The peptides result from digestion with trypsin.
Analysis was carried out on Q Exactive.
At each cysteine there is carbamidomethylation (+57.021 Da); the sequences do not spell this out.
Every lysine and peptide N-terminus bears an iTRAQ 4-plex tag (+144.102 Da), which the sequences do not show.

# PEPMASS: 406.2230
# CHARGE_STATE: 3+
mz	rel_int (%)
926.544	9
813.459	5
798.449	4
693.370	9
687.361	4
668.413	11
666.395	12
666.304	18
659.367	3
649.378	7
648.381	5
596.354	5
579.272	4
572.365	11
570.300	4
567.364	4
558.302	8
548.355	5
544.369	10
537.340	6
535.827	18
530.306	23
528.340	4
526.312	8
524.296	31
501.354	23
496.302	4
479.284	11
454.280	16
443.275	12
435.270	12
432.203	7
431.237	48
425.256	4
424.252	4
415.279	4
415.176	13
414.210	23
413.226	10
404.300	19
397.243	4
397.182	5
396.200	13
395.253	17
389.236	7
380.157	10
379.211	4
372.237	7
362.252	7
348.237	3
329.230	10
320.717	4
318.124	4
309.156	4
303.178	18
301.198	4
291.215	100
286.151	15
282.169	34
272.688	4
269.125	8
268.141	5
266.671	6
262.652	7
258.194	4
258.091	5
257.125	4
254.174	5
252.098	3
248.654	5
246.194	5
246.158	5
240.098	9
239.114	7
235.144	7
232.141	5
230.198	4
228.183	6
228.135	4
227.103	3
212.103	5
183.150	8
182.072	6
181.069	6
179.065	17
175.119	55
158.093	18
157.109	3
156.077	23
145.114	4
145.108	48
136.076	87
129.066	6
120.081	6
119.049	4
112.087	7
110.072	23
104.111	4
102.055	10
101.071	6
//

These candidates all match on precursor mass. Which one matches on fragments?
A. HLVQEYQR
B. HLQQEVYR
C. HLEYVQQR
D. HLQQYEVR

C
Matched b and y fragment ions: 4 for A, 3 for B, 10 for C and 3 for D.

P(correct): 99%
Labelled peaks: y_1 at 175.119 | y_2 at 303.178 | y_3 at 431.237 | y_4 at 530.306 | y_5 at 693.370 | b_1 at 282.169 | b_2 at 395.253 | b_3 at 524.296 | b_3(2+) at 262.652 | b_4 at 687.361 | y_1-18 at 157.109 | y_1-17 at 158.093 | y_2-17 at 286.151 | y_3-18 at 413.226 | y_3-17 at 414.210 | a_1 at 254.174 | a_3 at 496.302 | a_4 at 659.367 | Q immonium at 101.071 | E immonium at 102.055 | H immonium at 110.072 | R-17 immonium at 112.087 | Y immonium at 136.076 | tag ion at 145.108